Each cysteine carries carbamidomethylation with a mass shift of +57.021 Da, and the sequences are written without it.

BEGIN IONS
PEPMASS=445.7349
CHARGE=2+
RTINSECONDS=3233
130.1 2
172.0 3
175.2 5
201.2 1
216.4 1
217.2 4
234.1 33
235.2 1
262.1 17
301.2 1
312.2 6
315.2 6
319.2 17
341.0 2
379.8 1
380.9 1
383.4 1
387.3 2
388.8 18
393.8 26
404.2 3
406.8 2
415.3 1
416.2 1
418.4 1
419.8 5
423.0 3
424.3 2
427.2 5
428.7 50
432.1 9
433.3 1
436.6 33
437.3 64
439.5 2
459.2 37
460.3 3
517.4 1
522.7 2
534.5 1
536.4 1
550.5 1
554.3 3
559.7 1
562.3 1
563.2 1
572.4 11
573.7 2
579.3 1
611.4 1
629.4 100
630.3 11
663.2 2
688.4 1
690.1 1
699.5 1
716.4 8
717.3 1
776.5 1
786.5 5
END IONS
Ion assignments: y1 (175.2), a2 (234.1), b2 (262.1), y2 (312.2), y5²⁺ (315.2), b3 (319.2), y6²⁺ (388.8), a4 (404.2), b4 (432.1), b4+i (433.3), precursor-H2O²⁺ (436.6), y3 (459.2), y3+i (460.3), y4-H2O (554.3), y4 (572.4), y5 (629.4), y5+i (630.3), b6 (716.4), b6+i (717.3)
Possible identities:
#1 NFGLFHR - 99%
Mass error: -0.7 ppm
Backbone bonds with an ion: 6 of 6
Residues the ladder does not order: none

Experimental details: The study covers Mus musculus and Rattus norvegicus. Recorded for this sample: material: brain plasma membrane-enriched fraction; extract: solubilised in ComplexioLyte CL-91. The digestion used trypsin. Fragment tolerance: 0.5 m/z.